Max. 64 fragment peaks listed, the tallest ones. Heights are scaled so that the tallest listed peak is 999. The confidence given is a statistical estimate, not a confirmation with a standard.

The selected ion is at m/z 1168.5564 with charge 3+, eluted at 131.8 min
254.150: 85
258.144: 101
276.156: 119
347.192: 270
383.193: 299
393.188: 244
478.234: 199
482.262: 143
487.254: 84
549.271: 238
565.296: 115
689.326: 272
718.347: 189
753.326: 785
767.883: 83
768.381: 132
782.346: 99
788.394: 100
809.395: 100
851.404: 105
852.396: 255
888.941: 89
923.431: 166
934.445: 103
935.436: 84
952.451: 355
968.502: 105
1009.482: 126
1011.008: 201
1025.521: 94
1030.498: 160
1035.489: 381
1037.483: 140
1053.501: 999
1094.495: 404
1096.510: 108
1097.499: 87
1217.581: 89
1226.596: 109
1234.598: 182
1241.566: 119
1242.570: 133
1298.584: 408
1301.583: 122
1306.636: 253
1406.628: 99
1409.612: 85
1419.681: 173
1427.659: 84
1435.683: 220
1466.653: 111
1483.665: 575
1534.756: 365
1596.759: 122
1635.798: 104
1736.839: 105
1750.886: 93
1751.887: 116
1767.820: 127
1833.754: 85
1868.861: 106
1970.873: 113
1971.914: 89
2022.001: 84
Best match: TPGHPEYGLTPGVEVTTGNLGQGFGNAVGM[Oxidation]AMAEK (confidence 99%)
PTMs: oxidation on M30 | Elemental formula: C151H235N41O51S2 | Share of listed intensity explained: 80% | Bond coverage: 22 of 34 | Protein match: Transketolase (tkt, O67642) | Protein positions: 127-161 | Neutral mass: 3502.647 Da | Order not shown by the fragments: T1-H4, P5-Y7, G8-L9, P11-V13, G18-N19, G21-Q22, G29-M30, E34-K35
Fragment ions: 1053.501 [b10]; 753.326 [y7]; 1483.665 [y15]; 1298.584 [y13]; 1094.495 [y11]; 1035.489 [b10-H2O]; 1534.756 [b15]; 952.451 [b9]; 383.193 [int(PGVE)]; 689.326 [y7-CH4SO]; 347.192 [y3]; 852.396 [y8]; 1306.636 [b13]; 393.188 [b4]; 549.271 [y5]; 1435.683 [b14]; 1011.008 [b20++]; 478.234 [y4]; 718.347 [b14++]; 923.431 [y9]; 1030.498 [b21-H2O++]; 482.262 [int(PGVEV)]; 1037.483 [y10]; 1242.570 [y12 M+1]; 768.381 [b15++ M+1]; 1767.820 [y18]; 1596.759 [y16]; 276.156 [y2]; 1241.566 [y12]; 1466.653 [y15-NH3]; 1868.861 [y19]; 1736.839 [b17]; 1635.798 [b16]; 934.445 [b9-H2O]; 258.144 [y2-H2O]; 788.394 [y8-CH4SO]; 809.395 [b16-H2O++]; 782.346 [b7]; 1217.581 [y25-NH3++]; 254.150 [int(PGV)]; 1409.612 [y14-NH3]; 767.883 [b15++]

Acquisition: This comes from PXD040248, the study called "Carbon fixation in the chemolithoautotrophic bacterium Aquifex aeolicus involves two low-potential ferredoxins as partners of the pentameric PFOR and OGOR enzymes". Organism: Aquifex aeolicus. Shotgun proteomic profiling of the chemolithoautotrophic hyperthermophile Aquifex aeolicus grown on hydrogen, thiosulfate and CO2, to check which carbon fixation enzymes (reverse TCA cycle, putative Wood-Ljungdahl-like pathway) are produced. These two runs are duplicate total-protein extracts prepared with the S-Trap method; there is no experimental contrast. Protease for the digest: trypsin. Fragmentation: HCD; instrument: Q Exactive.